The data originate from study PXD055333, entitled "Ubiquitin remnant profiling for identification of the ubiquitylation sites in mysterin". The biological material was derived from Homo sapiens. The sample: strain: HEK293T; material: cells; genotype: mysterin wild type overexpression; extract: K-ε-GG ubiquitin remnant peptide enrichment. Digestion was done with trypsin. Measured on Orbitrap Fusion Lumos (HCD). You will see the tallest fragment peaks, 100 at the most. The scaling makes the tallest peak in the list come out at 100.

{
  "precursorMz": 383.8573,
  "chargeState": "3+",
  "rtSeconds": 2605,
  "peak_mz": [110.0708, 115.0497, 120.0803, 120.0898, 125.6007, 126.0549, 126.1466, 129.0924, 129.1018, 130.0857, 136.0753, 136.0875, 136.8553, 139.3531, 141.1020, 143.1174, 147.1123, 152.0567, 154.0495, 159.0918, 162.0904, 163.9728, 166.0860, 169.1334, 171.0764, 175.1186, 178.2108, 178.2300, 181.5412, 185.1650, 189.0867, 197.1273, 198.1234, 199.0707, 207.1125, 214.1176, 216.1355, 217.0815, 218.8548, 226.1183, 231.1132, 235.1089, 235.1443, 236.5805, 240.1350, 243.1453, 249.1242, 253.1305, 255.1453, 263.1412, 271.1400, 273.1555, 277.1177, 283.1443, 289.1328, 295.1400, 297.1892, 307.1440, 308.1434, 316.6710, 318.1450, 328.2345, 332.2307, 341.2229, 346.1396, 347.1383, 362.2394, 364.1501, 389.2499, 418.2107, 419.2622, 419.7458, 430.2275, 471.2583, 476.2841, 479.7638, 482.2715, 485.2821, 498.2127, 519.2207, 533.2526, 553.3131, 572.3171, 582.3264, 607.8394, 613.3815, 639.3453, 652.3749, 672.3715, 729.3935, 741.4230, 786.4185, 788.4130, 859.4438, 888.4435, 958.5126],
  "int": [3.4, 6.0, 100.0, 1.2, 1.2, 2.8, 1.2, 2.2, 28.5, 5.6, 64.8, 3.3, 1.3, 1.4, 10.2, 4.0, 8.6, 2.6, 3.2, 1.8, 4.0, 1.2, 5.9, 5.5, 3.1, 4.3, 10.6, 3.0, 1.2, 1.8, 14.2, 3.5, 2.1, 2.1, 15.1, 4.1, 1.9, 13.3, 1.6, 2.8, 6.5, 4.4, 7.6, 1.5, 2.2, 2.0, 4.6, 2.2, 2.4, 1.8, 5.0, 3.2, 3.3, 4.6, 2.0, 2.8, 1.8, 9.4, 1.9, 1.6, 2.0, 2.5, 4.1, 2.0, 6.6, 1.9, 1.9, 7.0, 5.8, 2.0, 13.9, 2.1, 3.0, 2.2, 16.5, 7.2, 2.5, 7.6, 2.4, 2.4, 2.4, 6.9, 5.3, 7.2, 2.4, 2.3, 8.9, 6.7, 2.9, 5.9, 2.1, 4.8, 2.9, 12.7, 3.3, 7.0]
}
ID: FSEFYSK[+114.0429]K 99%
Modifications: a diglycine remnant of ubiquitin on K7
Calculated monoisotopic mass: 1148.5502 Da
Species: Homo sapiens
Precursor neutral mass: 1148.550 Da
Order not shown by the fragments: F1-S2
Annotated peaks: 120.0803 F immonium, 136.0753 Y immonium, 129.1018 y1-H2O, 476.2841 y3, 207.1125 a2, 189.0867 int SE-CO, 217.0815 int SE, 639.3453 y4, 147.1123 y1, 364.1501 b3, 346.1396 b3-H2O, 389.2499 y2, 130.0857 y1-NH3, 786.4185 y5, 249.1242 int EF-CO, 235.1089 b2, 277.1177 int EF, 199.0707 int SE-H2O